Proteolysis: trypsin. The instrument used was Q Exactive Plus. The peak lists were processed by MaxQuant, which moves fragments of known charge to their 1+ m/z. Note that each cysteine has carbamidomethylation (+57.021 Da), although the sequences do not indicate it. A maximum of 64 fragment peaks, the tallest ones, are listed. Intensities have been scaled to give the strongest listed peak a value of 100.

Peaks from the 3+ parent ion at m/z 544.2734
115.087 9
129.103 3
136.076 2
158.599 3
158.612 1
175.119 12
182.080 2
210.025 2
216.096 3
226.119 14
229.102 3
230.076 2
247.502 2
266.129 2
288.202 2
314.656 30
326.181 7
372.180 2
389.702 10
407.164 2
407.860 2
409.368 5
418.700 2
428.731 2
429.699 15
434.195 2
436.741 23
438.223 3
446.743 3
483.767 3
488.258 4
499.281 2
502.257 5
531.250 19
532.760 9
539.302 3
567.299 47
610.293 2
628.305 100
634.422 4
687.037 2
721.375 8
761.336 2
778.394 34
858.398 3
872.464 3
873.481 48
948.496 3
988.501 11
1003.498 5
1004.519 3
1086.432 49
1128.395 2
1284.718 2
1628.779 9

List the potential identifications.
GRQPGAPGGPQPPGSDR (very high)

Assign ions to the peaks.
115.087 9 none
129.103 3 none
136.076 2 none
158.599 3 none
158.612 1 none
175.119 12 y1
182.080 2 none
210.025 2 none
216.096 3 none
226.119 14 internal-QP
229.102 3 none
230.076 2 none
247.502 2 none
266.129 2 y5^2+
288.202 2 none
314.656 30 y6^2+
326.181 7 none
372.180 2 none
389.702 10 b9^2+
407.164 2 none
407.860 2 none
409.368 5 none
418.700 2 y8-17^2+
428.731 2 none
429.699 15 none
434.195 2 y4
436.741 23 none
438.223 3 b10^2+
446.743 3 none
483.767 3 none
488.258 4 none
499.281 2 none
502.257 5 b11^2+
531.250 19 y5
532.760 9 y11^2+
539.302 3 a6
567.299 47 b6
610.293 2 y6-18
628.305 100 y6
634.422 4 none
687.037 2 none
721.375 8 b8
761.336 2 none
778.394 34 b9
858.398 3 none
872.464 3 none
873.481 48 none
948.496 3 none
988.501 11 none
1003.498 5 b11
1004.519 3 none
1086.432 49 none
1128.395 2 none
1284.718 2 none
1628.779 9 none

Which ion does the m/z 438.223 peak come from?
You are looking at b10^2+ at m/z 438.223, which corresponds to the first 10 residues (GRQPGAPGGP), charge 2+.

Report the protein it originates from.
Sphingosine-1-phosphate phosphatase 1 (SGPP1, Q9BX95), residues 57 to 73.

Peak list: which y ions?
y1, y4, y5, y6 and y11.